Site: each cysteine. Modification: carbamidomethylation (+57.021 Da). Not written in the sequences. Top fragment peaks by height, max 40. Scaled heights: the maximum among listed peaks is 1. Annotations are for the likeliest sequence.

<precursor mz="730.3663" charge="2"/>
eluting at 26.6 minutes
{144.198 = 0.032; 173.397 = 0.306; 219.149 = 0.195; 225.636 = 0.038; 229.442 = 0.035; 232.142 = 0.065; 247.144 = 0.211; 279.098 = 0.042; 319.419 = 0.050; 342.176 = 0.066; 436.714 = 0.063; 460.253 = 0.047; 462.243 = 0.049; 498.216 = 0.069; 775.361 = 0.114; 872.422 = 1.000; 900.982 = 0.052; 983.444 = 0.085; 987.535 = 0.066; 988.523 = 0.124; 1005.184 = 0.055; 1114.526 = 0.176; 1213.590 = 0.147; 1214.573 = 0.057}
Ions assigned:
- 462.243: y4
- 775.361: y7
- 872.422: y8
- 436.714: y8²⁺
- 1114.526: y10
- 1213.590: y11
- 247.144: b2
- 460.253: b4
- 983.444: y9-NH3
- 219.149: a2
- 342.176: int VNQ
Suggested sequence: FVVNQPPSESPMK, very strong
Modified residues: none
Theoretical neutral mass: 1458.7177 Da
Mass error: +0.2 ppm
Protein's organism: Ferrimicrobium acidiphilum
Peptide ends: one end was not made by the enzyme

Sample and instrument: Taxon: Ferrimicrobium acidiphilum DSM 19497. Recorded for this sample: run type: fraction series; strain: DSM 19497; material: cells; fraction: basic reverse phase fraction 08. enzyme=trypsin. Data were collected with HCD fragmentation on Orbitrap Fusion.